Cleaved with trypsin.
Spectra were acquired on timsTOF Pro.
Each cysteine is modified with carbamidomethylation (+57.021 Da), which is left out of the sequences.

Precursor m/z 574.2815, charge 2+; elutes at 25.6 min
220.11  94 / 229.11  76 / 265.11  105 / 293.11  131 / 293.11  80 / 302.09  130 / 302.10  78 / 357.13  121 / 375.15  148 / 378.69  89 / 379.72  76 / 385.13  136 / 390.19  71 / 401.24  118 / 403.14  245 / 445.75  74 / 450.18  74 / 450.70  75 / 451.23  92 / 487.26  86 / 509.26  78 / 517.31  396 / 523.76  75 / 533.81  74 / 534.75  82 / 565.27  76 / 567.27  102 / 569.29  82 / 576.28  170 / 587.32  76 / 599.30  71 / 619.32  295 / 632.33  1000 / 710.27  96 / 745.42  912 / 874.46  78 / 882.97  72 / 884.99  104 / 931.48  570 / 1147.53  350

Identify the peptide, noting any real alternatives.
TDGEIDSLAAR
Conf.: 99%

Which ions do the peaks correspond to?
| m/z | ion |
|---|---|
| 517.31 | y5 |
| 632.33 | y6 |
| 745.42 | y7 |
| 874.46 | y8 |
| 931.48 | y9 |
| 523.76 | y10(2+) |
| 403.14 | b4 |
| 385.13 | b4-H2O |
| 375.15 | a4 |
| 565.27 | parent-H2O(2+) |
| 302.10 | int. DGE |

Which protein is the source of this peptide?
ATP-dependent DNA helicase (CCNA_00694, A0A0H3C6D8), residues 418 to 428.